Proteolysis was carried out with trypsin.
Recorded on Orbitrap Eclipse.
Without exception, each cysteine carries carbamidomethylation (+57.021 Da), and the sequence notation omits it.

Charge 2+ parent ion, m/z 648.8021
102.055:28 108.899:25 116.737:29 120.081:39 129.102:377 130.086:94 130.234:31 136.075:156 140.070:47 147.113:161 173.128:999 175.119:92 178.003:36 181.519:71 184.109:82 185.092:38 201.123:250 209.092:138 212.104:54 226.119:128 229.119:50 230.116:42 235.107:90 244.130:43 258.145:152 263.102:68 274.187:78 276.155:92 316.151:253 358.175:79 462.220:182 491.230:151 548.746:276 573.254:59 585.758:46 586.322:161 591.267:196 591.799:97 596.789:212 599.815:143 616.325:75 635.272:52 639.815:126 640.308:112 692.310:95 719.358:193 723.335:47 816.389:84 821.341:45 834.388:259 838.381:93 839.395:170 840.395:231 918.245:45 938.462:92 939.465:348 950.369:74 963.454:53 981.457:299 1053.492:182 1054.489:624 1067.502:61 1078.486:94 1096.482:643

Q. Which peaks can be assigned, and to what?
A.
* 102.055 = imm(E)
* 120.081 = imm(F)
* 129.102 = y1-H2O
* 130.086 = y1-NH3
* 147.113 = y1
* 173.128 = a2
* 201.123 = b2
* 229.119 = internal LD
* 235.107 = internal DF-CO
* 244.130 = internal DK
* 258.145 = y2-H2O
* 263.102 = internal DF
* 276.155 = y2
* 316.151 = b3
* 462.220 = y4
* 491.230 = y8^2
* 548.746 = y9^2
* 573.254 = y5-H2O
* 591.267 = y5
* 719.358 = y6
* 834.388 = y7
* 963.454 = y8-H2O
* 981.457 = y8
* 1096.482 = y9

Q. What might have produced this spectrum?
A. SLDFDKEGEEK
Estimated confidence: 0.99

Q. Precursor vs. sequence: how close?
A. A theoretical m/z of 648.8013 puts the error at +1.2 ppm.

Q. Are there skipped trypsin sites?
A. 1 skipped, after K6.

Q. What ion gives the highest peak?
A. m/z 173.128 = a2; the first 2 residues (SL), charge 1+, minus CO.

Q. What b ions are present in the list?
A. b2 and b3.